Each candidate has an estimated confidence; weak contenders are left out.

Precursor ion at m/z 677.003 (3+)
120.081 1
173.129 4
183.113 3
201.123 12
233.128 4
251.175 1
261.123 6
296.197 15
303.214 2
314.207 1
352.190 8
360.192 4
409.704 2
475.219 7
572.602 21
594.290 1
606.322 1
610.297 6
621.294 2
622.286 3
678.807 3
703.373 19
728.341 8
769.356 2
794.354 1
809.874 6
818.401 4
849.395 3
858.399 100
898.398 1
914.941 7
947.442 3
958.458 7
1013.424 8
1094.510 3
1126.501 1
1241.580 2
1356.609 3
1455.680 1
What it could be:
- ISIPYVDFFEDPSSERK - 0.99
Mods: none | Theoretical neutral mass: 2027.9840 Da | Explained intensity: 95% | Precursor neutral mass: 2027.987 Da | Residues the ladder does not order: S13-E15, R16-K17
Ion assignments:
- imm F, 120.081
- a2, 173.129
- b2-H2O, 183.113
- b2, 201.123
- int. PY-CO, 233.128
- int. PY, 261.123
- b3-H2O, 296.197
- y2, 303.214
- b3, 314.207
- y6++, 352.190
- int. PYV, 360.192
- y7++, 409.704
- int. PYVD, 475.219
- y14+++, 572.602
- y5, 606.322
- y15+++, 610.297
- y10++, 621.294
- int. PYVDF, 622.286
- y11++, 678.807
- y6, 703.373
- y12++, 728.341
- int. PYVDFF, 769.356
- y13++, 809.874
- y7, 818.401
- y14-H2O++, 849.395
- y14++, 858.399
- y15++, 914.941
- y8, 947.442
- y16++, 958.458
- y9, 1094.510
- y10, 1241.580
- y11, 1356.609
- y12, 1455.680

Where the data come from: Sample conditions: run type: standard. Fragmentation | HCD. Sample: chemically synthesised peptides.